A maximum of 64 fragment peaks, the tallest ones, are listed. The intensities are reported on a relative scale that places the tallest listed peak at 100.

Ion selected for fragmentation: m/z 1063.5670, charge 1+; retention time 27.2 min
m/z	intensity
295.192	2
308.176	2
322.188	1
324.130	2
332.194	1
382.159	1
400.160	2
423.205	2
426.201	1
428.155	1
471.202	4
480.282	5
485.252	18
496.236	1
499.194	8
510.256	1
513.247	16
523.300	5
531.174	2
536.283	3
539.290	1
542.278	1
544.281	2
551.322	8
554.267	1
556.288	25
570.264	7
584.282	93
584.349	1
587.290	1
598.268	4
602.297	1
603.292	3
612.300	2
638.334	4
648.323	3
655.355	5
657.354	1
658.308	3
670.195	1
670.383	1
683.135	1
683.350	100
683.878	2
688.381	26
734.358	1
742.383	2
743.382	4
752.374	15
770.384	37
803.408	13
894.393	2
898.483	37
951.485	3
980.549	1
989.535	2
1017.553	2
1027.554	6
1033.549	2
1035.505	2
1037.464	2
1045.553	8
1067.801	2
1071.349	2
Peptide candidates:
1. LFDHAVSKF 99%
Mass error: +9.3 ppm
Share of listed intensity explained: 81%
Bond coverage: 7 of 8
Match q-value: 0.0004
Protein match: Long-chain-fatty-acid--CoA ligase 4 (ACSL4, O60488)
Observed mass: 1062.560 Da
Peak annotations:
mz,ion
308.176,int(HAV)
324.130,int(DHA)
400.160,int(FDH)
423.205,int(DHAV)
471.202,int(FDHA)
480.282,y4
485.252,a4
513.247,b4
551.322,y5
556.288,a5
584.282,b5
655.355,a6
683.350,b6
688.381,y6
742.383,a7
752.374,b7-H2O
770.384,b7
803.408,y7
898.483,b8
1045.553,precursor-H2O

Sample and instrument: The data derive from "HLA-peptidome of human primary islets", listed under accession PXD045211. Biological source: Homo sapiens. Recorded for this sample: material: pancreatic islets; clinical group: non-diabetic donor; treatment: none (untreated); extract: HLA class I-bound peptides (W6/32 immunoprecipitation). The peptides were measured without protease digestion. Measured on timsTOF SCP.